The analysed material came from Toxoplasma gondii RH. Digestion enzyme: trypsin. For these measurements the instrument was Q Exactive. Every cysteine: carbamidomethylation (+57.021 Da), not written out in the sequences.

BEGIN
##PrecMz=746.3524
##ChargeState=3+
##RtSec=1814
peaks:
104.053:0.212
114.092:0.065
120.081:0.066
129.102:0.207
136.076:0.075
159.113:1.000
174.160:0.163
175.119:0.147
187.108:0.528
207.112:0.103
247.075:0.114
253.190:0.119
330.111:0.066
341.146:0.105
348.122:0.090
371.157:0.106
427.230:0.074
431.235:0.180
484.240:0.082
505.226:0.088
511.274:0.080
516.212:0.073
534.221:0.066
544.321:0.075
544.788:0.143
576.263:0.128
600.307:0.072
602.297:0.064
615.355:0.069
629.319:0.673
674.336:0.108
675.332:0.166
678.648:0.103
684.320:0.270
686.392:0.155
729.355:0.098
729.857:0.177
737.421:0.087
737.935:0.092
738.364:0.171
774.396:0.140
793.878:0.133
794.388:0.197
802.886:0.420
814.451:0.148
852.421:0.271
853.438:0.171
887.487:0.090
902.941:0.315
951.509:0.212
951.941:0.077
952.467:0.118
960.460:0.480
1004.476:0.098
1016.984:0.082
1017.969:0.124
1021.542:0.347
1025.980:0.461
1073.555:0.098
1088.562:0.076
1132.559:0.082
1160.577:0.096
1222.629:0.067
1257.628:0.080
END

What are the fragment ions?
175.119 = y1 +R | 431.235 = y4 +AAN | 544.321 = y5 +I | 615.355 = y6 +A | 686.392 = y7 +A | 814.451 = y8 +Q | 951.509 = y9 +H | 1088.562 = y10 +H | 544.788 = y10 2+ | 674.336 = y12 2+ +MQ | 738.364 = y13 2+ +Q | 802.886 = y14 2+ +E | 852.421 = y15 2+ +V | 902.941 = y16 2+ +T | 960.460 = y17 2+ +D | 1025.980 = y18 2+ +M | 684.320 = y18 3+ | 187.108 = b2 +SV | 534.221 = b5 +MDT | 600.307 = y11-NH3 2+ | 729.857 = y13-NH3 2+ | 793.878 = y14-H2O 2+ | 951.941 = y17-NH3 2+ | 516.212 = b5-H2O | 159.113 = a2 | 247.075 = internal MD | 330.111 = internal MDT-H2O | 348.122 = internal MDT | 104.053 = M immonium

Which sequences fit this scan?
{"SVMDTVEQMQHHQAAIAANR": "99%"}